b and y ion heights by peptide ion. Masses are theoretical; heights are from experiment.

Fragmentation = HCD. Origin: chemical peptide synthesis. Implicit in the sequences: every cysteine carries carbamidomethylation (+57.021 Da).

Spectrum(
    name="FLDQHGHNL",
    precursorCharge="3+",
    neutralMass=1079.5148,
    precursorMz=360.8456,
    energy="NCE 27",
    peak_list={132.102: (16, "y1"), 246.145: (27, "y2"), 261.160: (16, "b2"), 289.146: (18, "y5^2"), 321.156: (3, "b5^2"), 353.175: (16, "y6^2"), 376.187: (6, "b3"), 383.204: (16, "y3"), 410.688: (100, "y7^2"), 418.196: (11, "b7^2"), 440.225: (37, "y4"), 467.230: (54, "y8^2"), 577.284: (48, "y5"), 705.343: (6, "y6"), 820.370: (32, "y7")}
)

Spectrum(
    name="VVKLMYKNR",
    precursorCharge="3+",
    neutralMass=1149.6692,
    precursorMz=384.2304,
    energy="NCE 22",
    peak_list={199.144: (8, "b2"), 289.162: (4, "y2"), 290.664: (2, "y4^2"), 356.184: (2, "y5^2"), 412.726: (9, "y6^2"), 417.257: (5, "y3"), 476.773: (100, "y7^2"), 526.308: (62, "y8^2"), 580.320: (5, "y4"), 711.361: (7, "y5"), 824.445: (9, "y6")}
)

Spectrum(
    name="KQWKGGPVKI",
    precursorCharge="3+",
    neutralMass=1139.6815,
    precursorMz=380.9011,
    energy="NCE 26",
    peak_list={132.102: (100, "y1"), 222.124: (16, "b3^2"), 228.663: (48, "y4^2"), 257.161: (12, "b2"), 260.197: (80, "y2"), 314.682: (4, "b5^2"), 349.732: (12, "y7^2"), 359.265: (12, "y3"), 391.719: (8, "b7^2"), 441.253: (52, "b8^2"), 442.771: (24, "y8^2"), 443.240: (32, "b3"), 456.318: (36, "y4"), 505.301: (60, "b9^2"), 506.801: (36, "y9^2"), 513.340: (16, "y5"), 570.361: (68, "y6"), 571.335: (32, "b4"), 685.378: (12, "b6"), 698.456: (16, "y7"), 881.499: (56, "b8")}
)

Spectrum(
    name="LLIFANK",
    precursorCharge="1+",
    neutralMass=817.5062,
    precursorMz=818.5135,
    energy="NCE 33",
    peak_list={147.113: (13, "y1"), 227.175: (100, "b2"), 261.156: (69, "y2"), 332.193: (85, "y3"), 340.259: (61, "b3"), 479.261: (79, "y4"), 487.328: (14, "b4"), 592.345: (32, "y5"), 705.429: (8, "y6")}
)

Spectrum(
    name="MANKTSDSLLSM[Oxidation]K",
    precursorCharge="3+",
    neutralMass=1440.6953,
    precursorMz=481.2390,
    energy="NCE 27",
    peak_list={147.113: (16, "y1"), 203.085: (9, "b2"), 247.636: (8, "y4^2"), 273.639: (2, "b5^2"), 294.148: (11, "y2"), 304.178: (4, "y5^2"), 347.694: (2, "y6^2"), 374.668: (3, "b7^2"), 381.180: (52, "y3"), 418.184: (4, "b8^2"), 445.223: (8, "b4"), 494.264: (100, "y4"), 607.348: (27, "y5"), 620.316: (12, "y11^2"), 633.302: (11, "b6"), 655.835: (12, "y12^2"), 694.380: (16, "y6"), 748.329: (7, "b7"), 809.407: (5, "y7"), 835.361: (26, "b8"), 896.439: (6, "y8"), 948.445: (12, "b9"), 997.487: (8, "y9")}
)

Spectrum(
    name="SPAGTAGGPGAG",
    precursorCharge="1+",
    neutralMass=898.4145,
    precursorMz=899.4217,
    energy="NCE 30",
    peak_list={301.151: (100, "y4"), 358.172: (59, "y5"), 414.198: (24, "b5"), 415.194: (44, "y6"), 485.235: (45, "b6"), 486.231: (24, "y7"), 599.278: (82, "b8"), 753.353: (26, "b10"), 824.390: (57, "b11")}
)

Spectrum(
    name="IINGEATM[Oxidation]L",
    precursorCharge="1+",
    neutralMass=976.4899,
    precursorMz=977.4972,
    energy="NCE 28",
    peak_list={227.175: (17, "b2"), 279.137: (74, "y2"), 341.218: (20, "b3"), 380.185: (100, "y3"), 398.240: (18, "b4"), 451.222: (43, "y4"), 527.282: (64, "b5"), 598.320: (62, "b6"), 637.286: (22, "y6"), 699.367: (43, "b7"), 751.329: (62, "y7"), 846.403: (30, "b8")}
)

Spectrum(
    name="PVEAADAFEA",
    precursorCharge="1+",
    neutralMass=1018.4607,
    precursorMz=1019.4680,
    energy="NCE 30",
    peak_list={197.128: (40, "b2"), 326.171: (100, "b3"), 366.166: (8, "y3"), 397.208: (75, "b4"), 468.245: (39, "b5"), 583.272: (76, "b6"), 654.309: (41, "b7"), 801.378: (12, "b8")}
)

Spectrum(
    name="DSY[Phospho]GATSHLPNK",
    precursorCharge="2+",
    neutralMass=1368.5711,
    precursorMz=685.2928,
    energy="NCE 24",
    peak_list={147.113: (9, "y1"), 203.066: (4, "b2"), 261.156: (7, "y2"), 358.208: (100, "y3"), 446.096: (10, "b3"), 471.293: (20, "y4"), 503.117: (14, "b4"), 574.154: (9, "b5"), 584.263: (47, "y10^2"), 608.352: (12, "y5"), 612.240: (2, "b11^2"), 627.779: (53, "y11^2"), 675.202: (4, "b6"), 695.383: (22, "y6"), 796.431: (27, "y7"), 867.468: (11, "y8"), 899.293: (19, "b8"), 924.490: (32, "y9"), 1012.377: (91, "b9"), 1167.519: (7, "y10"), 1223.473: (13, "b11")}
)

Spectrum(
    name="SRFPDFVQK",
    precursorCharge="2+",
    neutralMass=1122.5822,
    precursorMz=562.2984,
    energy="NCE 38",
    peak_list={147.113: (12, "y1"), 244.140: (7, "b2"), 275.171: (6, "y2"), 302.148: (3, "b5^2"), 374.240: (2, "y3"), 375.682: (2, "b6^2"), 391.209: (6, "b3"), 521.308: (2, "y4"), 603.289: (100, "b5"), 750.357: (69, "b6"), 849.425: (25, "b7"), 977.484: (7, "b8")}
)

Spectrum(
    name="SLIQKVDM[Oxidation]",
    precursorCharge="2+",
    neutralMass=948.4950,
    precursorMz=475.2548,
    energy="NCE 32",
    peak_list={166.053: (18, "y1"), 201.123: (83, "b2"), 281.080: (25, "y2"), 314.207: (7, "b3"), 375.197: (23, "y6^2"), 380.149: (14, "y3"), 508.244: (76, "y4"), 636.302: (93, "y5"), 669.429: (4, "b6"), 749.386: (100, "y6"), 784.456: (3, "b7")}
)